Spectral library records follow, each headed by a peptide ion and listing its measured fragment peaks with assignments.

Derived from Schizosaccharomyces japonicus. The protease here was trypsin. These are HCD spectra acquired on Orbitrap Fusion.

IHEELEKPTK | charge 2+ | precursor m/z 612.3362
100.075, 113; 111.224, 140; 112.065, 122; 117.484, 188; 124.397, 145; 129.102, 252 = y1-H2O; 131.712, 148; 136.787, 148; 147.113, 185 = y1; 151.865, 166;
162.259, 138; 173.466, 1000; 173.485, 482; 180.953, 201; 203.634, 188; 239.095, 161; 251.150, 316 = b2; 345.215, 178 = y3; 355.071, 586; 356.069, 435;
357.068, 843; 380.190, 285 = b3; 454.104, 202; 546.788, 359 = y9-H2O 2+; 555.794, 920 = y9 2+; 579.804, 192; 602.820, 289; 622.315, 265 = b5; 786.443, 486; 787.432, 249;
844.462, 359 = y7; 973.521, 860 = y8; 974.536, 202; 1003.078, 326
Match confidence: 99%

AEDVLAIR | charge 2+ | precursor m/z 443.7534
100.112, 43; 102.054, 48 = imm E; 103.038, 11; 117.549, 12; 129.101, 12; 131.781, 12; 132.550, 11; 144.102, 14; 147.113, 12; 155.081, 59;
156.063, 12; 158.092, 25 = y1-NH3; 171.112, 22; 173.092, 264 = a2; 173.128, 92; 173.462, 49; 173.481, 100; 175.119, 55 = y1; 183.923, 14; 185.128, 20 = internal-LA;
185.164, 50; 187.108, 43 = internal-DV-CO; 194.332, 11; 199.108, 25; 201.087, 164 = b2; 201.123, 32; 213.506, 13; 215.103, 15 = internal-DV; 227.066, 12 = internal-ED-H2O; 228.135, 20;
245.076, 28 = internal-ED; 271.177, 35 = y2-NH3; 288.204, 27 = y2; 299.170, 28; 312.191, 23; 315.177, 20; 316.001, 32; 316.114, 198 = b3; 328.188, 15 = internal-DVL; 342.210, 16 = y3-NH3;
345.522, 15; 359.240, 197 = y3; 387.188, 37 = a4; 389.237, 15; 399.223, 32 = internal-DVLA; 415.185, 15 = b4; 455.302, 22 = y4-NH3; 460.279, 30; 472.324, 419 = y4; 487.323, 25;
571.393, 292 = y5; 573.360, 41; 640.098, 16; 670.384, 21; 672.403, 31; 673.389, 125; 686.318, 17; 686.420, 1000 = y6; 686.557, 25; 743.440, 195;
786.472, 25; 797.454, 46 = y7-H2O; 815.465, 59 = y7; 825.453, 26
Match confidence: 99%

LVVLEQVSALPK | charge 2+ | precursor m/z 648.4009
101.394, 106; 118.994, 88; 125.896, 119; 138.876, 98; 163.347, 103; 173.462, 265; 173.481, 635; 185.165, 580 = a2; 188.070, 275; 202.853, 125;
210.025, 561; 213.160, 788 = b2; 244.166, 366 = y2; 312.229, 512 = b3; 357.252, 195 = y3; 515.323, 310 = y5; 614.389, 211 = y6; 628.329, 188; 742.445, 481 = y7; 768.348, 407;
840.482, 172; 871.490, 1000 = y8; 877.288, 229; 881.431, 204; 946.312, 201; 964.338, 194; 984.575, 995 = y9; 1064.383, 184; 1069.431, 179; 1070.427, 260;
1083.641, 692 = y10; 1086.470, 233; 1087.456, 523; 1092.379, 466
Match confidence: 99%

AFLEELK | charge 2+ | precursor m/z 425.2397
100.319, 17; 100.346, 17; 120.080, 411 = imm F; 129.101, 43 = y1-H2O; 130.085, 28 = y1-NH3; 147.112, 66 = y1; 156.538, 28; 167.501, 25; 173.468, 367; 173.487, 95;
191.117, 507 = a2; 219.112, 142 = b2; 233.163, 79; 242.185, 31 = y2-H2O; 243.133, 125 = internal-LE; 253.711, 27; 259.091, 52 = internal-EE; 260.196, 132 = y2; 371.229, 105 = y3-H2O; 372.176, 259 = internal-LEE;
372.224, 40; 389.238, 95 = y3; 485.254, 55; 500.269, 112 = y4-H2O; 518.281, 328 = y4; 631.244, 36; 631.365, 1000 = y5; 778.432, 189 = y6; 788.443, 29
Match confidence: 99%